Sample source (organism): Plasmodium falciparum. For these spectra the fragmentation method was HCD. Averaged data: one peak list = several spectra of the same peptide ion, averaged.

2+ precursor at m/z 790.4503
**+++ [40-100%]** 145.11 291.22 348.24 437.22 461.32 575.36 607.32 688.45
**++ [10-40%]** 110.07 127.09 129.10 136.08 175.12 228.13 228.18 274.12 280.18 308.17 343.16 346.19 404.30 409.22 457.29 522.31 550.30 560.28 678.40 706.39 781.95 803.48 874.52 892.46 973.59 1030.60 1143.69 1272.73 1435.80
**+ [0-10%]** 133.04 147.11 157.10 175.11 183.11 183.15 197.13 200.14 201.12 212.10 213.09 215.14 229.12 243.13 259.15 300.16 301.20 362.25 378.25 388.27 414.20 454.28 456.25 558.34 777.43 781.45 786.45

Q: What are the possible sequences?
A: [+144.1021]-YELGVADINLGK[+144.1021] [99%]

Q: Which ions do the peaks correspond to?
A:
- y1, 291.22
- y2, 348.24
- y3, 461.32
- y4, 575.36
- y5, 688.45
- y6, 803.48
- y7, 874.52
- y8, 973.59
- y9, 1030.60
- y10, 1143.69
- y11, 1272.73
- b1, 308.17
- b2, 437.22
- b3, 550.30
- b4, 607.32
- b5, 706.39
- b6, 777.43
- b7, 892.46
- y4-17, 558.34
- y6-17, 786.45
- a1, 280.18
- a2, 409.22
- a3, 522.31
- a5, 678.40
- parent-18(2+), 781.45
- parent-17(2+), 781.95
- int. GV-28, 129.10
- int. GV, 157.10
- int. IN-28, 200.14
- int. DI-28, 201.12
- int. EL-28, 215.14
- int. IN, 228.13
- int. DI, 229.12
- int. EL, 243.13
- int. ELG, 300.16
- int. DIN, 343.16
- int. ADIN, 414.20
- int. DINL, 456.25
- Imm-Y, 136.08
- whole tag, 145.11

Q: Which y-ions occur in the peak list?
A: y1, y2, y3, y4, y5, y6, y7, y8, y9, y10 and y11.

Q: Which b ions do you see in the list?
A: b1, b2, b3, b4, b5, b6 and b7.

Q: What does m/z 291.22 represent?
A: m/z 291.22 represents y1, namely the last residue (K), charge 1+.